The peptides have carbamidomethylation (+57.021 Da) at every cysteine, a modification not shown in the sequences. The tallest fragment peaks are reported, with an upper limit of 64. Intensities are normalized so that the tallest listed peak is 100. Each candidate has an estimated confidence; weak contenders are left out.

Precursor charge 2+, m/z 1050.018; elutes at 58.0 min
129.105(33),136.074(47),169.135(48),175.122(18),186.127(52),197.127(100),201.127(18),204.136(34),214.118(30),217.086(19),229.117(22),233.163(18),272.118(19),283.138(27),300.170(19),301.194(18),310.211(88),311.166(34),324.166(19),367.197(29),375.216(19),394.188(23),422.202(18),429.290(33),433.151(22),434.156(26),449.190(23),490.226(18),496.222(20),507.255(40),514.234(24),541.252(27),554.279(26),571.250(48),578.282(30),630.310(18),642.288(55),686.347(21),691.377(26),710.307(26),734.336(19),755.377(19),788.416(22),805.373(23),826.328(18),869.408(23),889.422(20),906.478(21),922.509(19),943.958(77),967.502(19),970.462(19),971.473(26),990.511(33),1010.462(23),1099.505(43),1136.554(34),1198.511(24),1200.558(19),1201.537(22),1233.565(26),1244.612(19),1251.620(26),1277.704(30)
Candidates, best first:
1. NVPVLFNDTETNLAGM[Oxidation]YGK 99%
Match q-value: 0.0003; Source protein: Golgin subfamily A member 5 (Golga5, Q9QYE6); Residues: 652-670; Species: Mus musculus
Peak assignments:
129.105(33) <none>,136.074(47) <Imm-Y>,169.135(48) <none>,175.122(18) <none>,186.127(52) <a2>,197.127(100) <none>,201.127(18) <none>,204.136(34) <y2>,214.118(30) <b2>,217.086(19) <none>,229.117(22) <none>,233.163(18) <none>,272.118(19) <none>,283.138(27) <none>,300.170(19) <none>,301.194(18) <none>,310.211(88) <PVL internal>,311.166(34) <b3>,324.166(19) <none>,367.197(29) <y3>,375.216(19) <none>,394.188(23) <none>,422.202(18) <none>,429.290(33) <none>,433.151(22) <none>,434.156(26) <none>,449.190(23) <none>,490.226(18) <LFND internal>,496.222(20) <y4-H2O>,507.255(40) <y5-CH4SO>,514.234(24) <y4>,541.252(27) <y10-H2O++>,554.279(26) <none>,571.250(48) <y5>,578.282(30) <none>,630.310(18) <none>,642.288(55) <y6>,686.347(21) <PVLFND internal>,691.377(26) <y7-CH4SO>,710.307(26) <none>,734.336(19) <none>,755.377(19) <y7>,788.416(22) <none>,805.373(23) <none>,826.328(18) <none>,869.408(23) <y8>,889.422(20) <none>,906.478(21) <none>,922.509(19) <none>,943.958(77) <none>,967.502(19) <none>,970.462(19) <y9>,971.473(26) <none>,990.511(33) <none>,1010.462(23) <none>,1099.505(43) <y10>,1136.554(34) <y11-CH4SO>,1198.511(24) <none>,1200.558(19) <y11>,1201.537(22) <none>,1233.565(26) <none>,1244.612(19) <none>,1251.620(26) <none>,1277.704(30) <none>

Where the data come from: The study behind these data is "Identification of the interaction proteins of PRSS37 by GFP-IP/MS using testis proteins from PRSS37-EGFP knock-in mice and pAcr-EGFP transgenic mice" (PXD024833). The biological material was derived from Mus musculus. Recorded for this sample: material: testis; genotype: pAcr-EGFP transgenic; extract: anti-GFP immunoprecipitation. Digestion of the proteins employed trypsin. Recorded on TripleTOF 5600.